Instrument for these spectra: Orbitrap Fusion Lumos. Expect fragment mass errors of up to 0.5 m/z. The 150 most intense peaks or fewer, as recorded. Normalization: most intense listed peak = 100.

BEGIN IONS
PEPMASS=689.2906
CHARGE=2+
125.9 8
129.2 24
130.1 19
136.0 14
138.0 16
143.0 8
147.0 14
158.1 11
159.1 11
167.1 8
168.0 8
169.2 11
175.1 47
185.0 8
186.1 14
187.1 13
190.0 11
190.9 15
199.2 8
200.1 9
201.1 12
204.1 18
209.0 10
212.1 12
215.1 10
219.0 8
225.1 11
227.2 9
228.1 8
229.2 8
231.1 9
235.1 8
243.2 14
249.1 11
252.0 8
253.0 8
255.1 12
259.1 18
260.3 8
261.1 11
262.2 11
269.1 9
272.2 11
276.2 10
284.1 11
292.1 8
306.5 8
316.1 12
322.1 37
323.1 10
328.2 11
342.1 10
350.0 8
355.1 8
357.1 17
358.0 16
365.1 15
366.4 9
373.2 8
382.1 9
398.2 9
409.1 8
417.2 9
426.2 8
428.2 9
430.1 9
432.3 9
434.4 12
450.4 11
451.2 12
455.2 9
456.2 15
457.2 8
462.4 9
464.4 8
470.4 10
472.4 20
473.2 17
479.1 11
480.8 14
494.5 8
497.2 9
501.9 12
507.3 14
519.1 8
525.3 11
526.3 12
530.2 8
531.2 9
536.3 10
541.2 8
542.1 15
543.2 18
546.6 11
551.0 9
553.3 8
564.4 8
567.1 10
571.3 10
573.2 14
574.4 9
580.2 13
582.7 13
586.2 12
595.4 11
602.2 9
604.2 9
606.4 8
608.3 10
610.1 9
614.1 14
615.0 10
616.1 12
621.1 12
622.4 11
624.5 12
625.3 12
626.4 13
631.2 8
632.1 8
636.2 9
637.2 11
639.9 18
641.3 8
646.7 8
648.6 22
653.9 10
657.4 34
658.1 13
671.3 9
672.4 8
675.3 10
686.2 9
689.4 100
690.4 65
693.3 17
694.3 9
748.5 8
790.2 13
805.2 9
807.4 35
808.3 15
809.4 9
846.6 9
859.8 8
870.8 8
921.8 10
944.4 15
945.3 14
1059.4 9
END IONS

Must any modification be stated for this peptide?
Yes. Reportable: acetylation on the N-terminus and oxidation on M1.

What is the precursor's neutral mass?
Evaluating 2 × (m/z − 1.00728) gives 1376.567 Da.

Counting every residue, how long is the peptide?
A total of 10 residues.

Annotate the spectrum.
175.1 y1 | 322.1 y2 | 451.2 y3 | 580.2 y4 | 693.3 y5 | 807.4 y6 | 944.4 y7 | 473.2 y7(2+) | 1059.4 y8 | 190.0 b1 | 158.1 y1-NH3 | 543.2 a4 | 694.3 y5 iso1 | 808.3 y6 iso1

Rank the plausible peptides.
(ac)-M(ox)EDHNLEEFR
Est. probability: 99%

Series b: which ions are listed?
b1.